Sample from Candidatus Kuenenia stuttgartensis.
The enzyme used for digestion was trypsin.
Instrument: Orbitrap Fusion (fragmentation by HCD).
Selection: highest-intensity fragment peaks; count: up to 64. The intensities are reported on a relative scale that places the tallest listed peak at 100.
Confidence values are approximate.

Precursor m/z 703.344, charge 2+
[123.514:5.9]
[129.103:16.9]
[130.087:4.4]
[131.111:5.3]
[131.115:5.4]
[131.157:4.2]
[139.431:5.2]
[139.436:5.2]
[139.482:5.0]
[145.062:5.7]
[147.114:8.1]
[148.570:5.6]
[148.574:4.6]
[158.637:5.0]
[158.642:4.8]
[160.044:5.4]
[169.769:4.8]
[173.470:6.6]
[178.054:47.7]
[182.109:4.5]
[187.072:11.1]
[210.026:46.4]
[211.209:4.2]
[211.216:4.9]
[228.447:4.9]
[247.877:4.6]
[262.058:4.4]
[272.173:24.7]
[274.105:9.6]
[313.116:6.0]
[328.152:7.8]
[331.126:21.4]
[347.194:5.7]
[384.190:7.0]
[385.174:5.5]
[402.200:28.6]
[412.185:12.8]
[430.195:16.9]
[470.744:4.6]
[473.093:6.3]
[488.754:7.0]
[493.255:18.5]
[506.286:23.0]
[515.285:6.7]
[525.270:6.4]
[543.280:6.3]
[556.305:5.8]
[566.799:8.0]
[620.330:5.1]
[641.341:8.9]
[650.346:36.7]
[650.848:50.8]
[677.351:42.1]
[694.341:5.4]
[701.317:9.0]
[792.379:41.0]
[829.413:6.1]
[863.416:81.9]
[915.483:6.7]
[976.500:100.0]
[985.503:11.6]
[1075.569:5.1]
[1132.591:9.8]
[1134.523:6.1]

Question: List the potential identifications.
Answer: SGEGVLADGNPHPR 99%

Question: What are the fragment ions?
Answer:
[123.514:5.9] none
[129.103:16.9] none
[130.087:4.4] none
[131.111:5.3] none
[131.115:5.4] none
[131.157:4.2] none
[139.431:5.2] none
[139.436:5.2] none
[139.482:5.0] none
[145.062:5.7] b2
[147.114:8.1] none
[148.570:5.6] none
[148.574:4.6] none
[158.637:5.0] none
[158.642:4.8] none
[160.044:5.4] none
[169.769:4.8] none
[173.470:6.6] none
[178.054:47.7] none
[182.109:4.5] none
[187.072:11.1] internal GE
[210.026:46.4] none
[211.209:4.2] none
[211.216:4.9] none
[228.447:4.9] none
[247.877:4.6] none
[262.058:4.4] none
[272.173:24.7] y2
[274.105:9.6] b3
[313.116:6.0] b4-H2O
[328.152:7.8] none
[331.126:21.4] b4
[347.194:5.7] none
[384.190:7.0] none
[385.174:5.5] none
[402.200:28.6] a5
[412.185:12.8] b5-H2O
[430.195:16.9] b5
[470.744:4.6] none
[473.093:6.3] none
[488.754:7.0] y9^2
[493.255:18.5] none
[506.286:23.0] y4
[515.285:6.7] a6
[525.270:6.4] b6-H2O
[543.280:6.3] b6
[556.305:5.8] none
[566.799:8.0] y11^2
[620.330:5.1] y5
[641.341:8.9] none
[650.346:36.7] none
[650.848:50.8] none
[677.351:42.1] y6
[694.341:5.4] precursor-H2O^2
[701.317:9.0] none
[792.379:41.0] y7
[829.413:6.1] none
[863.416:81.9] y8
[915.483:6.7] none
[976.500:100.0] y9
[985.503:11.6] none
[1075.569:5.1] y10
[1132.591:9.8] y11
[1134.523:6.1] b12

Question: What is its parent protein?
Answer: Silmilar to D-aminoacylase (dan, A0A2C9CA15, Kuenenia stuttgartiensis), residues 409 to 422.

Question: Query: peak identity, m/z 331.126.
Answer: Identity of m/z 331.126: b4 - the first 4 residues (SGEG), charge 1+.

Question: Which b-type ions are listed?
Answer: b2, b3, b4, b5, b6 and b12.